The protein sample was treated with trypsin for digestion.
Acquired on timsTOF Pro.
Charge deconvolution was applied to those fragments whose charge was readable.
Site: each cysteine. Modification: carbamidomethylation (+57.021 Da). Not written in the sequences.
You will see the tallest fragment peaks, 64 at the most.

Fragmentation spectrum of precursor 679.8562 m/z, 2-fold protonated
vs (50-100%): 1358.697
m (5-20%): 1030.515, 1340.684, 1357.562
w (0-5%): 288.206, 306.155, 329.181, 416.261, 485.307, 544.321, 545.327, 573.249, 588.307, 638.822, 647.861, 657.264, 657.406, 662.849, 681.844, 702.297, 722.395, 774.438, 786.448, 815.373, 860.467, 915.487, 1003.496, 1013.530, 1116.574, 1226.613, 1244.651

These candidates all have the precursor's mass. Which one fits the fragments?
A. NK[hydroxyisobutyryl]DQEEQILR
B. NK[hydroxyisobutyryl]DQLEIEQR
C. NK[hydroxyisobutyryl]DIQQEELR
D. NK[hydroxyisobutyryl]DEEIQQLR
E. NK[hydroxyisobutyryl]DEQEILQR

Best fit: D

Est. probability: 90%
Annotation: y2 288.206, b2 329.181, y3 416.261, y4 544.321, b4 573.249, y5 657.406, b5 702.297, y6 786.448, b6 815.373, y7 915.487, y8 1030.515, y9 1244.651, prec 1358.697